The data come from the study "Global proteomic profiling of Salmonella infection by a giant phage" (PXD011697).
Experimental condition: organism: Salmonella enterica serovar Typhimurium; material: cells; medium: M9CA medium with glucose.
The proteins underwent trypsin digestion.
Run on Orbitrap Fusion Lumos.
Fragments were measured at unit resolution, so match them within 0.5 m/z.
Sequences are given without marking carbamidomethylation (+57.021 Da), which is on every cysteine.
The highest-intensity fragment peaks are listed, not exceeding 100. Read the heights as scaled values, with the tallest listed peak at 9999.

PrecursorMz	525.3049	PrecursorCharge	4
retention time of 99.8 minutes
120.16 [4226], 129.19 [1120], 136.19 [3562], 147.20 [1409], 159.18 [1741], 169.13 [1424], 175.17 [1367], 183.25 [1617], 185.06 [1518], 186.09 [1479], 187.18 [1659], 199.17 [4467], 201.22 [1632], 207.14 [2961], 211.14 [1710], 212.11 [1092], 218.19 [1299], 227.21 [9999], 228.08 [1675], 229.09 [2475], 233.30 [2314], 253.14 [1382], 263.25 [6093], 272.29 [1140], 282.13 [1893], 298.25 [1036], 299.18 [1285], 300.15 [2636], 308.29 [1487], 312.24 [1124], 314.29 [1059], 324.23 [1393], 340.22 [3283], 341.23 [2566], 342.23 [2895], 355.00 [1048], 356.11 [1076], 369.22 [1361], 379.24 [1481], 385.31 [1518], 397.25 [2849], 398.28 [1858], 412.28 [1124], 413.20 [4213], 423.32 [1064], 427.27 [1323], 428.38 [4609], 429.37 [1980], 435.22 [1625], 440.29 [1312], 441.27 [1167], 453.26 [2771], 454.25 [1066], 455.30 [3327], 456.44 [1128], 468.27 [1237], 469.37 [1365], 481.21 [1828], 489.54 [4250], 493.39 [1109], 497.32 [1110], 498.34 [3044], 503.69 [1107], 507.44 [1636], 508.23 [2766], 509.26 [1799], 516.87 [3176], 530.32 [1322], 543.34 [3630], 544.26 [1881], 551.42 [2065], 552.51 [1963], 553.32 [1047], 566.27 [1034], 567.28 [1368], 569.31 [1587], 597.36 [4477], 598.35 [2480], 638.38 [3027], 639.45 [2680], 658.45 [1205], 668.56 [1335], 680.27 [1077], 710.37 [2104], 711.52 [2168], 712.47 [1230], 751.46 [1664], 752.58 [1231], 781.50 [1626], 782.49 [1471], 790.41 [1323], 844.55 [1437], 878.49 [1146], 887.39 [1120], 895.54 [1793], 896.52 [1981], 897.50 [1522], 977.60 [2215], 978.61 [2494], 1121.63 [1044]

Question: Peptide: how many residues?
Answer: A total of 20 residues.

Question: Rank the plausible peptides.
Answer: APMILALANPEPEILPPLAK
Confidence: 0.99

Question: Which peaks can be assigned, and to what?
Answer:
m/z 147.20: y1
m/z 169.13: b2
m/z 218.19: y2
m/z 263.25: y5^2
m/z 282.13: b3-18
m/z 300.15: b3
m/z 413.20: b4
m/z 428.38: y4
m/z 489.54: y9^2
m/z 498.34: a5
m/z 597.36: b6
m/z 638.38: y6
m/z 710.37: b7
m/z 751.46: y7 or y14^2
m/z 781.50: b8
m/z 878.49: b9-17
m/z 895.54: b9
m/z 977.60: y9
m/z 1121.63: b11

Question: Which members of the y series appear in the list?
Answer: y1, y2, y4, y5, y6 and y9.

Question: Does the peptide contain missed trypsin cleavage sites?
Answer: No site was missed.

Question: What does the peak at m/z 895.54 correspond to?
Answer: You are looking at b9 at m/z 895.54, which corresponds to the first 9 residues (APMILALAN), charge 1+.